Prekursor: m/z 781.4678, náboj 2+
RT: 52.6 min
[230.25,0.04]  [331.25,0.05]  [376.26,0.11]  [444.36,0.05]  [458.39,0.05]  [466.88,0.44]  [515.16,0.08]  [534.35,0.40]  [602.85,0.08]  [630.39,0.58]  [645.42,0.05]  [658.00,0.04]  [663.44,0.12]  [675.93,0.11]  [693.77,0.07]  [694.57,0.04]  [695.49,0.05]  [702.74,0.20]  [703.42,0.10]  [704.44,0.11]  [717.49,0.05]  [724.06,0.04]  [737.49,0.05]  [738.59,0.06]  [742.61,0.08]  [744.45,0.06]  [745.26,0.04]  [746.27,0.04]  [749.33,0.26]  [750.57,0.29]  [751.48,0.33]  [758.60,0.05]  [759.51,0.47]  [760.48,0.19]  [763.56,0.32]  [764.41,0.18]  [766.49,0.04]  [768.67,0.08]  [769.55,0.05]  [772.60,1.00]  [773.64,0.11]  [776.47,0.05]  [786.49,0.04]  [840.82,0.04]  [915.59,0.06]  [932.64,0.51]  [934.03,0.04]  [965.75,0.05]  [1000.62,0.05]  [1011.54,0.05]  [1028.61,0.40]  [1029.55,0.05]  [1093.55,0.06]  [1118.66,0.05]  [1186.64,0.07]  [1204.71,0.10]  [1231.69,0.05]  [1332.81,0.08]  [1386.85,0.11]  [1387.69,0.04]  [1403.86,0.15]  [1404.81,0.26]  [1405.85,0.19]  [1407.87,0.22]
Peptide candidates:
1) [TMT6plex]-TLADRLEGTK[TMT6plex] (near certain)
Precursor mass error: -2.0 ppm
Intensity explained: 52%
Bonds covered: 7 of 9
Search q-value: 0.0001
Protein match: Ribosomal oxygenase 2 (RIOX2, Q8IUF8)
Residues: 314-323
Measured neutral mass: 1560.921 Da
Annotated peaks: 376.26: y(1), 534.35: y(3), 663.44: y(4), 776.47: y(5), 932.64: y(6), 466.88: y(6)^2, 1118.66: y(8), 1231.69: y(9), 331.25: b(1), 444.36: b(2), 630.39: b(4), 786.49: b(5), 1028.61: b(7), 1186.64: b(9), 645.42: y(4)-H2O, 759.51: y(5)-NH3, 915.59: y(6)-NH3, 1011.54: b(7)-NH3, 1000.62: a(7), 772.60: parent-H2O^2, 760.48: y(5)-NH3 iso1

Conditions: Species: Homo sapiens. Sample conditions: fraction: 5. The protease used was trypsin. The peptide ions were fragmented by CID; the mass spectrometer was Orbitrap Fusion Lumos. Fragment masses are of low resolution, good to about 0.5 m/z.